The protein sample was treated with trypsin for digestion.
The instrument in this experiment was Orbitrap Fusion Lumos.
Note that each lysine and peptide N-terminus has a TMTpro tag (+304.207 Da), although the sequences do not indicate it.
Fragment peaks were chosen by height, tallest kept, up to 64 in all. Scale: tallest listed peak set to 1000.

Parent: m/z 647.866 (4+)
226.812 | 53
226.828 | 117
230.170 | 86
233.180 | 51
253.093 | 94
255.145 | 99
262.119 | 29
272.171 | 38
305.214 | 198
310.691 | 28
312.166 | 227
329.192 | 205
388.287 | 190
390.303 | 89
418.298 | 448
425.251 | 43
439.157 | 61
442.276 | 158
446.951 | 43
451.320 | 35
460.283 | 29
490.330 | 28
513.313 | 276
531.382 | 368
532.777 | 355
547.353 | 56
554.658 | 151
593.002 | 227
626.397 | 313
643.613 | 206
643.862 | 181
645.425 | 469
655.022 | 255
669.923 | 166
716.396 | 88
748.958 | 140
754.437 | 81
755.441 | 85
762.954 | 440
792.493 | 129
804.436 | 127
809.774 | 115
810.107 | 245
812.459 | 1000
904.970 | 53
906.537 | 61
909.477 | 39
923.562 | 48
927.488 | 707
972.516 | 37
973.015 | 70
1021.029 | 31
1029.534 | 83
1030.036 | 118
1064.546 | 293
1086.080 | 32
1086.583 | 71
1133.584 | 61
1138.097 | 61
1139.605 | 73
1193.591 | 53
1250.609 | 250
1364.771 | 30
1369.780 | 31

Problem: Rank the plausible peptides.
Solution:
- LINFNKGEHDGELAIGPR, probability 0.99

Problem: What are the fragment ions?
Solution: 812.459 -> y8; 927.488 -> y9; 645.425 -> b3; 418.298 -> b1; 762.954 -> b8(2+); 531.382 -> b2; 532.777 -> y10(2+); 626.397 -> y6; 1064.546 -> y10; 513.313 -> y5; 655.022 -> b12(3+); 1250.609 -> y12; 312.166 -> y3-17; 593.002 -> b10(3+); 643.613 -> prec-17(4+); 329.192 -> y3; 305.214 -> intact tag; 643.862 -> prec-17(4+)+i; 669.923 -> b6(2+); 442.276 -> y4; 554.658 -> b9(3+); 792.493 -> b4; 1030.036 -> y16(2+)+i; 255.145 -> y2-17; 253.093 -> HD internal; 390.303 -> a1; 716.396 -> b14(3+); 755.441 -> y7; 1029.534 -> y16(2+); 754.437 -> b8-17(2+); 1086.583 -> y17(2+)+i; 973.015 -> b12-18(2+); 906.537 -> b5; 439.157 -> GEHD internal; 547.353 -> NK internal; 1193.591 -> y11; 425.251 -> y4-17; 909.477 -> y9-18; 272.171 -> y2; 972.516 -> y15(2+); 1086.080 -> y17(2+); 1021.029 -> y16-17(2+); 262.119 -> NF internal; 490.330 -> KG internal